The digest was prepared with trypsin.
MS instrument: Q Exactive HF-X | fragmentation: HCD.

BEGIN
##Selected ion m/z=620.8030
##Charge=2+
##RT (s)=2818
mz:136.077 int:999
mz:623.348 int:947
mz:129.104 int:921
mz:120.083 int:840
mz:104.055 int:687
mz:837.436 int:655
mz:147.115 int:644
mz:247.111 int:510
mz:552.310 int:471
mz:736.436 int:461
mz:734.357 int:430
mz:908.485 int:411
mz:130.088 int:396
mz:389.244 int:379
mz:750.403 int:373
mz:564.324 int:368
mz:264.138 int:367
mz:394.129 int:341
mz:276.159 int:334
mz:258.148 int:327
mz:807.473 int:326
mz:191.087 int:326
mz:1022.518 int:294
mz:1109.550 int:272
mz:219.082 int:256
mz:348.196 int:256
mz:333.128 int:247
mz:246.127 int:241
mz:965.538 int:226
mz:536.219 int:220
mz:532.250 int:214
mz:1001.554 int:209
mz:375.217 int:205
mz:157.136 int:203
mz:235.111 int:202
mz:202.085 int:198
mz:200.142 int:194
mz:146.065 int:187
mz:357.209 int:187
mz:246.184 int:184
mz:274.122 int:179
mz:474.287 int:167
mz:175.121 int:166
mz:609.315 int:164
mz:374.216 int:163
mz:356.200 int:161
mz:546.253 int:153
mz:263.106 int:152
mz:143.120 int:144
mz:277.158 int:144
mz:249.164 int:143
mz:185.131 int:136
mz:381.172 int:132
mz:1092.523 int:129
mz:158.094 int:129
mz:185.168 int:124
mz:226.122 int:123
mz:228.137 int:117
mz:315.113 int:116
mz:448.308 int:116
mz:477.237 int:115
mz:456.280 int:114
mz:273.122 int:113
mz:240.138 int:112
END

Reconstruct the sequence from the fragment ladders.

Converting the precursor at m/z 620.8030 (2+) to neutral mass gives 1239.591 Da.

Start at 19.018 (water plus a proton) and follow the y series from the C-terminus:
y1 147.115: +128.097 = K
y2 246.184: +99.069 = V
y ion 564.324: +318.140 = a gap that this step does not resolve
y ion 750.403: +186.079 = W
y ion 837.436: +87.033 = S
y ion 1022.518: +185.082 = a gap (could be A + N, or G + Q, in either order)
y ion 1109.550: +87.032 = S
MH+ minus the last y ion: 131.05 = M

Series: b; read from: N-terminus; start: a proton (1.007):
b2 219.082: +218.075 = a gap (could be A + M(+15.99), or M + S, in either order)
b3 333.128: +114.046 = N

From b 333.128, y 837.436 and the neutral mass: 71.04 = A

What the steps support is MSNASW(318.140 Da)VK; they leave the rest open.

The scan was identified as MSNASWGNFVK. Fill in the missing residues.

The gap of 318.140 is GNF, calculated 318.133.
Whole peptide: calculated 1239.571 Da, measured 1239.591.

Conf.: 0.99
Interpreted peaks: immonium M at 104.055, immonium F at 120.083, y1-H2O+ at 129.104, y1-NH3+ at 130.088, y1+ at 147.115, a2+ at 191.087, b2+ at 219.082, y2+ at 246.184, int. SNA at 273.122, b3-H2O+ at 315.113, b3+ at 333.128, y5+ at 564.324, y6+ at 750.403, y7+ at 837.436, y9+ at 1022.518, y10-NH3+ at 1092.523, y10+ at 1109.550